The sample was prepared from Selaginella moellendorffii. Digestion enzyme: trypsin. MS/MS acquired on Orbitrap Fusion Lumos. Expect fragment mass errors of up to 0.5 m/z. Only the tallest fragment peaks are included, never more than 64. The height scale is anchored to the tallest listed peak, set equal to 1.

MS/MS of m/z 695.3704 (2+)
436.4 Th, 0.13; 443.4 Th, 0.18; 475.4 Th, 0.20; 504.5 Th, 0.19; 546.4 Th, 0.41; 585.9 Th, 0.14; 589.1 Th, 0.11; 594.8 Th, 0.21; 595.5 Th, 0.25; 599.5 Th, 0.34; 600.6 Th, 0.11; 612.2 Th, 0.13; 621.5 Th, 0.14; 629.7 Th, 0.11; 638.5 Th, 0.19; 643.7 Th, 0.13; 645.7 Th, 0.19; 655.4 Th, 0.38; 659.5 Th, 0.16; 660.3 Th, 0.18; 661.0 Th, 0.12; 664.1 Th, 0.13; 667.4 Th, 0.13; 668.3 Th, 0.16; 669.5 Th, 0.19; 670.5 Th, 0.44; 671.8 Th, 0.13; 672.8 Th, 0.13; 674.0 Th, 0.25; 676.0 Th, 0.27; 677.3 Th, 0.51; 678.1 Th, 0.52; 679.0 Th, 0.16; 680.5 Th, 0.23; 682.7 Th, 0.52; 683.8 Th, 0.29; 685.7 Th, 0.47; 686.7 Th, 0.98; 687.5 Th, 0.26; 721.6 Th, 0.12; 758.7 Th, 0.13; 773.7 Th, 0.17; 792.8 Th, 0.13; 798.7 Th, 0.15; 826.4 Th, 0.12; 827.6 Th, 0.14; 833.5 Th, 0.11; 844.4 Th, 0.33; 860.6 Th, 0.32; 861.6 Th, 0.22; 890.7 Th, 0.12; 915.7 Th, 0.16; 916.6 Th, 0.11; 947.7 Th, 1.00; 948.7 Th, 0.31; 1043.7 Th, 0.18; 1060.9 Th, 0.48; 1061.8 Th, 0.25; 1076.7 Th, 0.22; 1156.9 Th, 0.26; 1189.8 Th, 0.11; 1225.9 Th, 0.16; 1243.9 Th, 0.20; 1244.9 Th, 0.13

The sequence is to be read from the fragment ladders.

A precursor at m/z 695.3704 with charge 2+ means a neutral mass of 1388.726 Da.

Series: y; read from: C-terminus; start: water plus a proton (19.018):
y ion 475.4: +456.4 = a stretch of undetermined residues
y ion 546.4: +71.0 = A
y ion 645.7: +99.3 = V
y ion 773.7: +128.0 = K/Q
y ion 860.6: +86.9 = S
y ion 947.7: +87.1 = S
y ion 1060.9: +113.2 = L/I
Last y ion to MH+: 328.8 = a stretch of undetermined residues

Reading the b ions from the N-terminus, with a proton (1.007) as the start:
b ion 443.4: +442.4 = a stretch of undetermined residues
b ion 844.4: +401.0 = a stretch of undetermined residues
b ion 915.7: +71.3 = A
b ion 1156.9: +241.2 = a gap that fits K/Q + L/I (order open)
b ion 1243.9: +87.0 = S
MH+ - H2O - last b ion: 127.8 = K/Q

These singly charged ions give only part of the sequence: <328.8>LSS(K/Q)VA<241.2>S(K/Q). Read L as L or I.

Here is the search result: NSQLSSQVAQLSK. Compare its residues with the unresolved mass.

328.8 Da is NSQ, whose residues add up to 329.134.
241.2 Da is QL, whose residues add up to 241.143.
Total: 1388.726 Da calculated, 1388.726 Da from the precursor.

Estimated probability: 99%
Explained peaks: 475.4 y4 | 546.4 y5 +A | 645.7 y6 +V | 773.7 y7 +Q | 860.6 y8 +S | 947.7 y9 +S | 1060.9 y10 +L | 638.5 y12^2 +SQ | 443.4 b4 | 844.4 b8 | 915.7 b9 +A | 1156.9 b11 +QL | 1243.9 b12 +S | 826.4 b8-H2O | 827.6 b8-NH3 | 1043.7 b10 or y10-NH3 | 686.7 precursor-H2O^2 | 861.6 y8 M+1 | 916.6 b9 M+1 | 948.7 y9 M+1 | 1061.8 y10 M+1 | 1244.9 b12 M+1